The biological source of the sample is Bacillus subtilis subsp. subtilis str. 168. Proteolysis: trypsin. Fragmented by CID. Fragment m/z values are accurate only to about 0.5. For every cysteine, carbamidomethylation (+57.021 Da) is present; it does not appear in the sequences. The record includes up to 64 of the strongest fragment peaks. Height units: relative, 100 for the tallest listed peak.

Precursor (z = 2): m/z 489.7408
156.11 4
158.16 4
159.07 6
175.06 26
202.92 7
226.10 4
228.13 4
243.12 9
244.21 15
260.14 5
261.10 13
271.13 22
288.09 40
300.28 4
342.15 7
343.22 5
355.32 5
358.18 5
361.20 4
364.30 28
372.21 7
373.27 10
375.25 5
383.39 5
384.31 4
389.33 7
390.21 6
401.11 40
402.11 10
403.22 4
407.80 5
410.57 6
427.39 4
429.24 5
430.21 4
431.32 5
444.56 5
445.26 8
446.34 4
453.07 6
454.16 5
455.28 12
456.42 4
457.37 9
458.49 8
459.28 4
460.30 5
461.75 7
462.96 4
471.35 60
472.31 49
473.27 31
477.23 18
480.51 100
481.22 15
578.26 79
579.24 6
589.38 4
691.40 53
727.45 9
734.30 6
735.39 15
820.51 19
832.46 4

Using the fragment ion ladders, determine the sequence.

From precursor m/z 489.7408 and charge 2+, the neutral mass comes to 977.467 Da.

y ladder, starting at 19.018 for water plus a proton, read from the C-terminus:
y2 261.10: +242.08 = a gap that fits E + L/I, or K/Q + N (order open)
y3 390.21: +129.11 = E
y4 477.23: +87.02 = S
y5 578.26: +101.03 = T
y6 691.40: +113.14 = L/I
y7 820.51: +129.11 = E
Final y -> MH+: 157.96 = a gap that fits A + S, or G + T (order open)

b series, read from the N-terminus, beginning at a proton (1.007):
b2 159.07: +158.06 = a gap that fits A + S, or G + T (order open)
b3 288.09: +129.02 = E
b4 401.11: +113.02 = L/I
b6 589.38: +188.27 = a gap that fits G + M, or S + T (order open)
b8 832.46: +243.08 = a gap that fits D + K/Q, or E + N, or G + W, or R + S (order open)
Final b -> MH+ less water: 128.00 = K/Q

From b 832.46, y 261.10 and the neutral mass: 114.08 = N

So far the sequence reads <gap 158.06>ELTSEN(K/Q), with masses in place of the unread parts. Leu and Ile weigh the same, so both are written L.

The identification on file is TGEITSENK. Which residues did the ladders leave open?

TG accounts for the 158.06 gap (calc. 158.069).
Its calculated mass is 977.467 Da, and the precursor gives 977.467.

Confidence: almost certain
Matched peaks: 159.07 [b2+], 243.12 [y2-H2O+], 244.21 [y2-NH3+], 260.14 [a3+], 261.10 [y2+], 271.13 [b3-NH3+], 288.09 [b3+], 372.21 [y3-H2O+], 390.21 [y3+], 401.11 [b4+], 402.11 [b4+ 13C], 477.23 [y4+], 480.51 [precursor-H2O++], 578.26 [y5+], 579.24 [y5+ 13C], 589.38 [b6+], 691.40 [y6+], 820.51 [y7+], 832.46 [b8+]